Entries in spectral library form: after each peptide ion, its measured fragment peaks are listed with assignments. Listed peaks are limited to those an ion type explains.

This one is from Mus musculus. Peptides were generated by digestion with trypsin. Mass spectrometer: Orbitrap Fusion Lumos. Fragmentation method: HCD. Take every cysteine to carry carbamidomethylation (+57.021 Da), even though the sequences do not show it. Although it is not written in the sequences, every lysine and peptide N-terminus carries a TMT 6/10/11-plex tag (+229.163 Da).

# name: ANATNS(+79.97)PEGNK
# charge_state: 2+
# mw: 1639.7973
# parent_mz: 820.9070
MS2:
230.1703 10000 <cleaved tag> | 273.2125 1207 <a1> | 301.2074 1372 <b1> |
376.2765 2495 <y1> | 415.2505 1993 <b2> | 458.2928 1366 <a3> |
486.2887 1087 <b3> | 490.3188 788 <y2> | 547.3411 2371 <y3> |
559.3399 419 <a4> | 569.3256 492 <b4-H2O> | 587.3355 1488 <b4> |
701.3796 1991 <b5> | 755.4242 410 <y5-H2O> | 770.4006 4424 <b6-H3PO4> |
771.9186 6265 <prec-H3PO4^2+> | 773.4365 5547 <y5> | 842.4545 451 <y6-H3PO4> |
956.5007 668 <y7-H3PO4>
$$$$
Confidence: 0.99

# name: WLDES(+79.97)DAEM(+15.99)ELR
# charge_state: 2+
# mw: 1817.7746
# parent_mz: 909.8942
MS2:
158.0925 663 <y1-NH3> | 175.1189 2776 <y1> | 230.1703 10000 <cleaved tag> |
271.1768 648 <y2-NH3> | 288.2033 2234 <y2> | 388.2552 1086 <a1> |
416.2502 2365 <b1> | 500.2831 1154 <y4-CH4SO> | 501.3403 511 <a2> |
529.3344 1225 <b2> | 644.3617 2869 <b3> | 700.3636 2795 <y6-CH4SO> |
815.3916 513 <y7-CH4SO> | 860.9074 964 <prec-H3PO4^2+> | 957.4537 2004 <b6-H3PO4> |
1028.4961 458 <b7-H3PO4> | 1157.5352 671 <b8-H3PO4>
$$$$
Confidence: 0.99